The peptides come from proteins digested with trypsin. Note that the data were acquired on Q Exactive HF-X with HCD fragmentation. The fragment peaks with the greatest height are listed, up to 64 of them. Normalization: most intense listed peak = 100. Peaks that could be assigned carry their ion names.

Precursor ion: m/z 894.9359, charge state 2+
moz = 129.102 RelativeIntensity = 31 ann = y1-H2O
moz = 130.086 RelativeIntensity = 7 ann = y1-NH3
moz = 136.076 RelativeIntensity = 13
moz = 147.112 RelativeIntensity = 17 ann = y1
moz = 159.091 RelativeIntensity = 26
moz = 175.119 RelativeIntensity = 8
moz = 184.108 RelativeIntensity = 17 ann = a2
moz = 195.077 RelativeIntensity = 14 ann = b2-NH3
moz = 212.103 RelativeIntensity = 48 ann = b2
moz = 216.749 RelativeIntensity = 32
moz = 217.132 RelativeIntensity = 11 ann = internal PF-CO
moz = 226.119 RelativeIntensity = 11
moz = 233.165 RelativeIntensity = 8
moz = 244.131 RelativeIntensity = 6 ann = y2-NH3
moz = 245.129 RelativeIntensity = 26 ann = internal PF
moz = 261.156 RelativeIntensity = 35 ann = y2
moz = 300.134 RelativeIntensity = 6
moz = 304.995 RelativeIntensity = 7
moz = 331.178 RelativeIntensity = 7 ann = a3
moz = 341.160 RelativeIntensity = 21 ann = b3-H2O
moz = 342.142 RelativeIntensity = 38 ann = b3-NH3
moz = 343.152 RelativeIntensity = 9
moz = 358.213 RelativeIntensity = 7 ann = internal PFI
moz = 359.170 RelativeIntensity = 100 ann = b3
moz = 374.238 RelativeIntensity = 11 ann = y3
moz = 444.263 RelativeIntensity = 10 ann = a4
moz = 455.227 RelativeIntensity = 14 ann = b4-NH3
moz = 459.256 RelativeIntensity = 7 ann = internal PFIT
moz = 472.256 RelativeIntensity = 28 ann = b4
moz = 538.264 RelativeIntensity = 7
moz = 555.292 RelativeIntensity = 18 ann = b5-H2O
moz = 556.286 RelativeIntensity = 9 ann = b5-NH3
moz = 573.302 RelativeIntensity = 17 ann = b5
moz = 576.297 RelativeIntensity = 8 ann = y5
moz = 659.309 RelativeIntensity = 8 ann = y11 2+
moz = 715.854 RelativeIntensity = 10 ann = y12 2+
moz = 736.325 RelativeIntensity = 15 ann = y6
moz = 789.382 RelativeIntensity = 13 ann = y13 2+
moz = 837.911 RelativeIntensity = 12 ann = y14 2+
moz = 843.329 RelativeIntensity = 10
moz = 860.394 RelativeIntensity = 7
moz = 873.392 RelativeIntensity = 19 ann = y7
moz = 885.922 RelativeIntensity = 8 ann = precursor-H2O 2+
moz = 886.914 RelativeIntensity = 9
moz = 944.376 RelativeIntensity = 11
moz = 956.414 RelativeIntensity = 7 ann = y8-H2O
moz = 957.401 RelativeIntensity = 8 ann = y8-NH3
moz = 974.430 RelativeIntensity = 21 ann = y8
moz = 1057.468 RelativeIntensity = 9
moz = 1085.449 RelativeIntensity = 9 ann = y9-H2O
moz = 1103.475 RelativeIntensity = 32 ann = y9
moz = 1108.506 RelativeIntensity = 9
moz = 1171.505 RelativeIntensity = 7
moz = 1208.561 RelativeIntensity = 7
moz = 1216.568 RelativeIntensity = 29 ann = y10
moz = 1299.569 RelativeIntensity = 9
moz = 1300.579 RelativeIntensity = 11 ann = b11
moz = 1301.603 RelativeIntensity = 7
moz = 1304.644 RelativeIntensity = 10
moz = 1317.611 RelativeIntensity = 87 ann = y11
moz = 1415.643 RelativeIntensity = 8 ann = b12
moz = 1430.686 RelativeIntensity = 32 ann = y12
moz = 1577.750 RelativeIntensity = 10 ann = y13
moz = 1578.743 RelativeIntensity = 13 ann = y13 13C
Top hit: NPFITIETHC[Carbamidomethyl]SDINK - 99%
PTMs: carbamidomethylation on C10
Molecular formula: C77H121N21O26S
Backbone bonds with an ion: 14 of 14
Order not shown by the fragments: none